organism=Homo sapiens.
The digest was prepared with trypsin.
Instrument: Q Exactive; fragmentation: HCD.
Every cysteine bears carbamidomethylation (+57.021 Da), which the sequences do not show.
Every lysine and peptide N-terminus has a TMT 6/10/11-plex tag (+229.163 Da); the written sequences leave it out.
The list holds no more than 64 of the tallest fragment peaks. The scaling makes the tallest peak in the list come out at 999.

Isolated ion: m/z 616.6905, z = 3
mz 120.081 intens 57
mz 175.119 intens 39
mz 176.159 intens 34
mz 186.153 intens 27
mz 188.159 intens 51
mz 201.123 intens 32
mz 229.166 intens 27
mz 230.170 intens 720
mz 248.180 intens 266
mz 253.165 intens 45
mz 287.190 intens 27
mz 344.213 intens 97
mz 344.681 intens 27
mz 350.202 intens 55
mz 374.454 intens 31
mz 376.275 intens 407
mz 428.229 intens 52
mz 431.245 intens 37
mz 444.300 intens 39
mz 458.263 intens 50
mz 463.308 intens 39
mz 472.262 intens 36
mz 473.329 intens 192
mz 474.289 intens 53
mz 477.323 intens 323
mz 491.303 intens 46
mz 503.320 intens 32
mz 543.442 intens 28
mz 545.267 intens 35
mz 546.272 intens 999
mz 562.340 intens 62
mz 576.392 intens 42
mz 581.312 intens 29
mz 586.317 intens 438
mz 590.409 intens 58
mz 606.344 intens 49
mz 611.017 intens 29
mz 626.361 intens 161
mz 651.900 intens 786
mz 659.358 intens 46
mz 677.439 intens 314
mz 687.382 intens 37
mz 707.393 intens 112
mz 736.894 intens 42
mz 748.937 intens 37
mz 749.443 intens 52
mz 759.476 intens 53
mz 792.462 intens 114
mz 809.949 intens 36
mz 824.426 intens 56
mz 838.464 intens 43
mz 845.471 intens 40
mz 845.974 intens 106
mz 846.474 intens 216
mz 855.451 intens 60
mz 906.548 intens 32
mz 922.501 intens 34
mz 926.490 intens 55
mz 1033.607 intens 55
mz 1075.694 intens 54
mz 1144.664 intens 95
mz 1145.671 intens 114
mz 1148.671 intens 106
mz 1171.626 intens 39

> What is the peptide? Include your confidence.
{"NSDIRGALDSITK": "secure"}

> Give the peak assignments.
- 201.12: internal-SI
- 230.17: cleaved tag
- 287.19: y3-NH3++
- 344.21: b1
- 376.28: y1
- 428.23: b6-NH3++
- 431.25: b2
- 472.26: b7++
- 477.32: y2
- 546.27: b3
- 586.32: b9++
- 590.41: y3
- 611.02: parent-NH3+++
- 651.90: y10++
- 659.36: b4
- 677.44: y4
- 736.89: b12++
- 792.46: y5
- 855.45: b6-NH3
- 926.49: b7-NH3
- 1033.61: y8
- 1171.63: b9

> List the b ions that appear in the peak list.
b1, b2, b3, b4, b7, b9 and b12.

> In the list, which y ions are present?
y1, y2, y3, y4, y5, y8 and y10.

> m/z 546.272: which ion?
The ion observed at m/z 546.272 is b3. It represents the first 3 residues (NSD), charge 1+.